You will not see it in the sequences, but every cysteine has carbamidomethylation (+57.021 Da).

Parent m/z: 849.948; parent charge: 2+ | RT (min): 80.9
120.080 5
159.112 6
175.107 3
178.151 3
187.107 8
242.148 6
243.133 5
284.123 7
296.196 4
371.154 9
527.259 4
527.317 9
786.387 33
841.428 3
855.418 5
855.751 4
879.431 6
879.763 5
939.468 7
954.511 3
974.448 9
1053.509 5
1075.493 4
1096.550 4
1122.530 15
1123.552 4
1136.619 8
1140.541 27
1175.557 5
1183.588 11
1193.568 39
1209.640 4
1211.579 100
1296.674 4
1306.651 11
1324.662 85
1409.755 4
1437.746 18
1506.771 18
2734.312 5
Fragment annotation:
y2: 175.107
b3: 284.123
b4: 371.154
b9: 939.468
b10: 1053.509
b10^2: 527.259
b11: 1140.541
b12: 1211.579
b13: 1324.662
b14: 1437.746
b11-H2O: 1122.530
b12-H2O: 1193.568
b13-H2O: 1306.651
b15-H2O: 1506.771
a12: 1183.588
a13: 1296.674
a14: 1409.755
precursor-NH3^2: 841.428
int SV-CO: 159.112
int SV: 187.107
Likeliest peptide: DPASPLRMANSALISVG
P(correct): 99%
Modifications: none; Chemical formula: C72H123N21O24S; Calculated mass: 1697.8771 Da; Explained intensity: 75%; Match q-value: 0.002; Protein match: Transmembrane glycoprotein NMB (GPNMB, Q14956); Protein positions: 489-505

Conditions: Recorded for this sample: organism: Homo sapiens infected with Mycobacterium bovis BCG; strain: THP-1; material: macrophage-like cells (PMA-differentiated); treatment: infection with BCG-GFP; extract: HLA class I-bound peptides (W6/32 immunoprecipitation); fraction: pooled odd HPLC fractions. The analysis was done without digesting the sample with a protease. Acquisition instrument: Orbitrap Fusion Lumos.